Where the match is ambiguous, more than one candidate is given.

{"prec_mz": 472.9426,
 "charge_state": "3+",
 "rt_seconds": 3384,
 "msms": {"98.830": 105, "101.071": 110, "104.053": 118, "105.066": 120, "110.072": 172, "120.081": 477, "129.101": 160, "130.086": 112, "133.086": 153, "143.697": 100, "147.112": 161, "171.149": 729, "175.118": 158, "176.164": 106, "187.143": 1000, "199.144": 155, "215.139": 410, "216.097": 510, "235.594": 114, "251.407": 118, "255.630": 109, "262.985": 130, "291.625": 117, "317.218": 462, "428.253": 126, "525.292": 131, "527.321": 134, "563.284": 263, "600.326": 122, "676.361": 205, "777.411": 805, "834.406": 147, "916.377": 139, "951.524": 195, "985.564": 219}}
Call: VVSQLLTLMDGLK 99%
Formula: C63H113N15O19S | Share of listed intensity explained: 66% | Protein: Cell division protein CDC48CY (TGGT1_273090, A0A125YX44) | Position in protein: 330-342 | Organism: Toxoplasma gondii | Observed mass: 1415.806 Da
Identified fragments: 101.071 immonium Q, 104.053 immonium M, 129.101 y1-H2O, 130.086 y1-NH3, 147.112 y1, 171.149 a2, 187.143 internal LT-CO, 199.144 b2, 215.139 internal LT, 216.097 internal SQ, 317.218 y3, 527.321 b5, 563.284 y5, 676.361 y6, 777.411 y7, 985.564 b9

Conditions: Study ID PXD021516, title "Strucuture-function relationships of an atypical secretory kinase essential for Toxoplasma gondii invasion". Biological source: Toxoplasma gondii GT1. The enzyme used for digestion was trypsin. Instrument | Q Exactive Plus.